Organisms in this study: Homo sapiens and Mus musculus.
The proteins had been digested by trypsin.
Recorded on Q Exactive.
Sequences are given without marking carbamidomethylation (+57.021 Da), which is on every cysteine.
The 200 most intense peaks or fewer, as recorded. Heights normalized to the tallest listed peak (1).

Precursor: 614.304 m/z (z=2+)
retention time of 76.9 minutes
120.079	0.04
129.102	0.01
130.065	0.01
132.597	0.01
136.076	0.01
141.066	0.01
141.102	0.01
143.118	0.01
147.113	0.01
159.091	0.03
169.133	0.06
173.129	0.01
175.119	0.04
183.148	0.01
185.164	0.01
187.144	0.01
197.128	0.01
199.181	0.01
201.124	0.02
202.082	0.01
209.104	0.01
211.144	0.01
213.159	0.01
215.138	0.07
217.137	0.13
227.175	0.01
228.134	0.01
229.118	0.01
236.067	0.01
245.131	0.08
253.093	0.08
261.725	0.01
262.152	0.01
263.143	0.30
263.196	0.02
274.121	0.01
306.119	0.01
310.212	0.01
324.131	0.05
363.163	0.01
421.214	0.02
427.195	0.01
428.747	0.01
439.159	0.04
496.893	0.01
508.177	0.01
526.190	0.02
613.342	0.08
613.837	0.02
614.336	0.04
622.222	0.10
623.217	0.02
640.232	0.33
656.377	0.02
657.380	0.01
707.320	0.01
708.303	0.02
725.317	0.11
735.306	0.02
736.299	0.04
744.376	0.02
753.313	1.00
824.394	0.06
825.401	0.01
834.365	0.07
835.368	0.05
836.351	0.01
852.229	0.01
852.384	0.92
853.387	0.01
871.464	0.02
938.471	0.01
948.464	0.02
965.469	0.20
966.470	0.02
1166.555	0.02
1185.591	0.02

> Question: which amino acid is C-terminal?
L/I (leucine or isoleucine).

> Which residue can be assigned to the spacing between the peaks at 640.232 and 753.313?
The spacing of 113.081 matches leucine or isoleucine (L/I), whose residue mass is 113.084.

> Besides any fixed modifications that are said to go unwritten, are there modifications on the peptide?
No modification to report.

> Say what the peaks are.
y2 at 263.143; b2 at 253.093; b3 at 324.131; b4 at 439.159; b5 at 526.190; b6 at 640.232; b7 at 753.313; b8 at 852.384; b9 at 965.469; y2-H2O at 245.131; b3-H2O at 306.119; b5-H2O at 508.177; b6-H2O at 622.222; b7-H2O at 735.306; a7 at 725.317; a8 at 824.394; internal IV-CO at 185.164; internal SN at 202.082; internal HA at 209.104; internal IV at 213.159; internal NI at 228.134; a8 isotope at 825.401; b8 isotope at 853.387; b9 isotope at 966.470

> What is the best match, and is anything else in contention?
DHADSNIVIML
Estimated probability: 99%
Alternative assignments: none in contention

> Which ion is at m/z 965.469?
m/z 965.469: b9, the first 9 residues (DHADSNIVI), charge 1+.

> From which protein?
Ras-related protein Rab-11B (RAB11B, Q15907, Homo sapiens), residues 111 to 121; the same sequence is also encoded elsewhere (other genes: 2).

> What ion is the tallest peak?
The peak at m/z 753.313 comes from b7, that is, the first 7 residues (DHADSNI), charge 1+.

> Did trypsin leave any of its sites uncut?
None were missed.